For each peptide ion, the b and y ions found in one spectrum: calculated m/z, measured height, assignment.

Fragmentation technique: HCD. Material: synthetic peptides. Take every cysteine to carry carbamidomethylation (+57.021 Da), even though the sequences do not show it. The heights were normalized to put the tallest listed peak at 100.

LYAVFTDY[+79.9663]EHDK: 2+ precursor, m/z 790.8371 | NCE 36
> 147.11/11 [y1]
> 262.14/8 [y2]
> 277.15/100 [b2]
> 348.19/60 [b3]
> 399.20/34 [y3]
> 447.26/1 [b4]
> 494.18/1 [y7++]
> 528.24/8 [y4]
> 567.71/5 [y8++]
> 771.27/19 [y5]
> 886.30/19 [y6]
> 987.35/39 [y7]
> 1134.41/48 [y8]
> 1233.48/11 [y9]
> 1304.52/12 [y10]

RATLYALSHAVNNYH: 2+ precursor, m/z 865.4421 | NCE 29
> 156.08/78 [y1]
> 319.14/32 [y2]
> 433.18/15 [y3]
> 442.28/6 [b4]
> 507.28/28 [b9++]
> 542.80/53 [b10++]
> 547.23/37 [y4]
> 592.33/30 [b11++]
> 605.34/7 [b5]
> 646.29/20 [y5]
> 649.35/36 [b12++]
> 676.38/14 [b6]
> 706.38/100 [b13++]
> 717.33/20 [y6]
> 787.91/86 [b14++]
> 789.46/28 [b7]
> 854.39/11 [y7]
> 876.49/27 [b8]
> 941.42/16 [y8]
> 1013.55/29 [b9]
> 1054.51/3 [y9]
> 1084.59/24 [b10]
> 1125.54/4 [y10]
> 1183.66/34 [b11]
> 1297.70/16 [b12]
> 1411.74/22 [b13]
> 1574.81/21 [b14]

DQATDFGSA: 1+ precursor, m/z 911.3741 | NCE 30
> 177.09/6 [y2]
> 234.11/6 [y3]
> 244.09/100 [b2]
> 315.13/60 [b3]
> 381.18/11 [y4]
> 416.18/19 [b4]
> 531.20/18 [b5]
> 597.25/6 [y6]
> 678.27/8 [b6]
> 735.29/7 [b7]
> 822.33/4 [b8]

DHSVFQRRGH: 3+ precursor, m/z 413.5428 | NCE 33
> 127.05/1 [b2++]
> 156.08/100 [y1]
> 213.10/3 [y2]
> 253.09/27 [b2]
> 340.13/1 [b3]
> 369.20/5 [y3]
> 400.72/2 [y6++]
> 450.25/5 [y7++]
> 493.77/50 [y8++]
> 542.28/3 [b9++]
> 562.30/1 [y9++]

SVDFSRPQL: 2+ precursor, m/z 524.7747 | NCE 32
> 132.10/2 [y1]
> 187.11/19 [b2]
> 302.13/10 [b3]
> 357.21/10 [y3]
> 513.31/3 [y4]
> 600.35/18 [y5]
> 692.34/4 [b6]
> 747.41/29 [y6]
> 862.44/100 [y7]